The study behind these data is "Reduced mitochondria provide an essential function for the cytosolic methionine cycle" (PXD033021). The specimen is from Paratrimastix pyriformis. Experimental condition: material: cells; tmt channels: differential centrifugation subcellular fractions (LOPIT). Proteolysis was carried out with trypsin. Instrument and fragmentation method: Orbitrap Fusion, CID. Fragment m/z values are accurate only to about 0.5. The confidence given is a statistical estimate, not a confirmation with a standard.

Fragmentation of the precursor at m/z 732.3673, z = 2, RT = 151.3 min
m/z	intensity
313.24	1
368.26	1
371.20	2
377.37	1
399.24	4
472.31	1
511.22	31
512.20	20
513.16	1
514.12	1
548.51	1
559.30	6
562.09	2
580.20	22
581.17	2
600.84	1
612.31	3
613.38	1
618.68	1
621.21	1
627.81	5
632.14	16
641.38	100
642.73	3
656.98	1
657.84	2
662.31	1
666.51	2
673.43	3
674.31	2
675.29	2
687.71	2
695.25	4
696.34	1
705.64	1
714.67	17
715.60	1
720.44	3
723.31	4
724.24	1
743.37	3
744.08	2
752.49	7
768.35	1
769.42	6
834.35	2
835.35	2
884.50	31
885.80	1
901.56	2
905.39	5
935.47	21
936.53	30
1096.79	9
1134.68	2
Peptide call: [TMT6plex]-ELSPLDPDWY
Confidence: 99%
Next best: none found
Modified residues: a TMT 6/10/11-plex tag on the N-terminus
Explained intensity: 20%
Bond coverage: 3 of 9
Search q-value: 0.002
From protein: 40S ribosomal protein S19-1 (PAPYR_9405, A0ABQ8UC38)
Cleavage: one end was not made by the enzyme
Order not fixed by the main ion series: E1-S3, P4-L5, P7-Y10
Marked peaks: 559.30 -> b3; 580.20 -> y4; 581.17 -> y4 iso1; 695.25 -> y5; 696.34 -> y5 iso1; 723.31 -> precursor-H2O 2+; 769.42 -> b5; 884.50 -> b6; 905.39 -> y7